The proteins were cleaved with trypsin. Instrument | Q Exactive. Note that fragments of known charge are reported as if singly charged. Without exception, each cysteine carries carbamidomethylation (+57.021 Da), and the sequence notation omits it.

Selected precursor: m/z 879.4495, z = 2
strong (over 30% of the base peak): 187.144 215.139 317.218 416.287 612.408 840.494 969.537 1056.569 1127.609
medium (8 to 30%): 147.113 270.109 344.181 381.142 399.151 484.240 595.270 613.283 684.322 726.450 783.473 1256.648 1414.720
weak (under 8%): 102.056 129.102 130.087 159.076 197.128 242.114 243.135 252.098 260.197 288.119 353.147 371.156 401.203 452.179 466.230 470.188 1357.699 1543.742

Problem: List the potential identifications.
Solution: TLEGTEASEGGNPVVGLK
Match confidence: 0.99

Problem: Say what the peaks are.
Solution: y11 at 1056.569, a2 at 187.144, y12 at 1127.609, y9 at 840.494, y6 at 612.408, y3 at 317.218, b2 at 215.139, y10 at 969.537, y4 at 416.287, y13 at 1256.648, y15 at 1414.720, y1 at 147.113, internal EGT-H2O at 270.109, b6-H2O at 613.283, y8 at 783.473, b3 at 344.181, b7-H2O at 684.322, b5-H2O at 484.240, y7 at 726.450, y1-NH3 at 130.087, internal EGT at 288.119, y1-H2O at 129.102, y14 at 1357.699, Imm-E at 102.056, internal LE at 243.135, internal GT at 159.076, y2 at 260.197, b4 at 401.203, b2-H2O at 197.128

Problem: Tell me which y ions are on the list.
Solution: y1, y2, y3, y4, y6, y7, y8, y9, y10, y11, y12, y13, y14 and y15.

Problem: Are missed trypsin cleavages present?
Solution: Missed sites: 0.

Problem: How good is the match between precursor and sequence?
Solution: That is an error of +0.1 ppm, since the calculated m/z is 879.4494.

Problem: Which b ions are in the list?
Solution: b2, b3 and b4.